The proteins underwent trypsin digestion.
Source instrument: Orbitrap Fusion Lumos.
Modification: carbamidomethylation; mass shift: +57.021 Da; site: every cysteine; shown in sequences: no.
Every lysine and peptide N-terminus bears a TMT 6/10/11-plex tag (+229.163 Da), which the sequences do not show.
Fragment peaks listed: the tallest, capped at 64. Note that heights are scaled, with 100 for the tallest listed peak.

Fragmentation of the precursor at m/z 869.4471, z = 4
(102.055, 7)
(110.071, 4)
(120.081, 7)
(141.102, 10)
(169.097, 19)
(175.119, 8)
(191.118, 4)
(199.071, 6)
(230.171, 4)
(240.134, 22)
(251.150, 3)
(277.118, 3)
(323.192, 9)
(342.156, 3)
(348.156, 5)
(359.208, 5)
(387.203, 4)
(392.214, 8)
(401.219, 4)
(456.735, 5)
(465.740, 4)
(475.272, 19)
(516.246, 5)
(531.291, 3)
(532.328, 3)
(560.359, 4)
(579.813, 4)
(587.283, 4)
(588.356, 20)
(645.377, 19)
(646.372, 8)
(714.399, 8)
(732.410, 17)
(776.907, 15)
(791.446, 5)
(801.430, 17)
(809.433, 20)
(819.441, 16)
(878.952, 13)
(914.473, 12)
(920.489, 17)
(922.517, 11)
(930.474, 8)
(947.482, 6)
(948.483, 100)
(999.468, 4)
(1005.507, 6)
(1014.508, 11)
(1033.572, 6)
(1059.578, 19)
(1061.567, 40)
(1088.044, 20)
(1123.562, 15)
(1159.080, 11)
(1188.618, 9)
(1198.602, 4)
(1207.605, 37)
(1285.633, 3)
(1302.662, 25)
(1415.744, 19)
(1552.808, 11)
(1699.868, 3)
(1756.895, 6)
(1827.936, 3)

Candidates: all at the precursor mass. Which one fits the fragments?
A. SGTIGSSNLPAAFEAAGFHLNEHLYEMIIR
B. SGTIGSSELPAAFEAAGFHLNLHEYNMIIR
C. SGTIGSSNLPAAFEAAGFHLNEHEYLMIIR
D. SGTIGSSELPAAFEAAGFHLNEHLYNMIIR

Pick D, SGTIGSSELPAAFEAAGFHLNEHLYNMIIR. Looking at matched b and y ions, we get 7 for A, 26 for B, 7 for C and 28 for D.

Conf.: 99%
Peak labels: {"imm E": 102.055, "imm H": 110.071, "imm F": 120.081, "internal PA-CO": 141.102, "internal PA": 169.097, "y1": 175.119, "tag ion": 230.171, "internal PAA": 240.134, "internal HL": 251.150, "internal FE": 277.118, "internal GFH": 342.156, "internal AFE": 348.156, "internal PAAF": 387.203, "b3": 475.272, "internal PAAFE": 516.246, "y4": 532.328, "a4": 560.359, "internal PAAFEA": 587.283, "b4": 588.356, "b5": 645.377, "y5": 646.372, "b6-H2O": 714.399, "b6": 732.410, "y12^2": 776.907, "a7": 791.446, "b7-H2O": 801.430, "y6": 809.433, "b7": 819.441, "y14^2": 878.952, "y15^2": 914.473, "a8": 920.489, "y7": 922.517, "b8-H2O": 930.474, "b8": 948.483, "y17-H2O^2": 1005.507, "y17^2": 1014.508, "a9": 1033.572, "y8": 1059.578, "b9": 1061.567, "y18^2": 1088.044, "y19^2": 1123.562, "y20^2": 1159.080, "y9": 1188.618, "y21-H2O^2": 1198.602, "y21^2": 1207.605, "y10-NH3": 1285.633, "y10": 1302.662, "y11": 1415.744, "y12": 1552.808, "y13": 1699.868, "y14": 1756.895, "y15": 1827.936}